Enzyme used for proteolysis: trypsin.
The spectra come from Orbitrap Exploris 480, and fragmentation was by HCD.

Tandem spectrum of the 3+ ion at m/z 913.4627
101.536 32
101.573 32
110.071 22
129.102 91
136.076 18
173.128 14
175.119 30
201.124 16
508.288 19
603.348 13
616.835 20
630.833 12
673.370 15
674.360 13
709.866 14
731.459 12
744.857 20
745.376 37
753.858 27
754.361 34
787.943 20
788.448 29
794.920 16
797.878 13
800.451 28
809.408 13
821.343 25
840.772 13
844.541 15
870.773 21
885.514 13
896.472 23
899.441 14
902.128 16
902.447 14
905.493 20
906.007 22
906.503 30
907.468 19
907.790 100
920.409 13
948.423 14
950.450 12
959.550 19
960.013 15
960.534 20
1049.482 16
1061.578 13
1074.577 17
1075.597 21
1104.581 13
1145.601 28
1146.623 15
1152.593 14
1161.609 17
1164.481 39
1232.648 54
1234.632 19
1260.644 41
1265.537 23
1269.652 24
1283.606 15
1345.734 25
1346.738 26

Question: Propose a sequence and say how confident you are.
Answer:
#1 ERFGSEDVEDTKLSADDLKELVSR - fairly high, 90%

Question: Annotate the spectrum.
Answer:
y1: 175.119
y5: 603.348
y8: 959.550
y9: 1074.577
y11: 1232.648
y11^2+: 616.835
y12: 1345.734
y12^2+: 673.370
y14^2+: 787.943
b7: 821.343
b8: 920.409
b10: 1164.481
b11: 1265.537
b13^2+: 753.858
b13-18^2+: 744.857
p-17^3+: 907.790
b13^2+ M+1: 754.361
y14^2+ M+1: 788.448
y12 M+1: 1346.738